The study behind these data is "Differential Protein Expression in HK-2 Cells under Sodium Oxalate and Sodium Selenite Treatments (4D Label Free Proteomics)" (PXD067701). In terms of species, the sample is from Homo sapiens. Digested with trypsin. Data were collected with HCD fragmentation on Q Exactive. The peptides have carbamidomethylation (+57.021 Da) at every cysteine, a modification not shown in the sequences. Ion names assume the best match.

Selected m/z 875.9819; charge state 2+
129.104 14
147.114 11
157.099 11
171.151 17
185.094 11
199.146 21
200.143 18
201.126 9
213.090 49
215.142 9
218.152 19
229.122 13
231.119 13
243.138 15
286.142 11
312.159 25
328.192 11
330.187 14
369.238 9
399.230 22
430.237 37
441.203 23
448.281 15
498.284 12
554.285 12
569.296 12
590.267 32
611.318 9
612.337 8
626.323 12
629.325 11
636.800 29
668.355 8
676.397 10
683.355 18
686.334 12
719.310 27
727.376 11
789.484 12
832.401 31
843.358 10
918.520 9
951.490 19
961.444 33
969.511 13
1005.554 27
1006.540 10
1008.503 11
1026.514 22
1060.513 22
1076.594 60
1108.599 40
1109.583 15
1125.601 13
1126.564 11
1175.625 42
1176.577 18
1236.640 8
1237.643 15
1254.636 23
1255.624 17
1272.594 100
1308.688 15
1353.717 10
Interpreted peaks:
- 683.355: y5
- 1108.599: y9
- 1237.643: y10 +E
- 1308.688: y11 +A
- 231.119: b2 +MV
- 330.187: b3 +V
- 1254.636: b11
- 1236.640: b11-H2O
Best candidate: MVVIAEPLQSWQPPR (prob. 80%)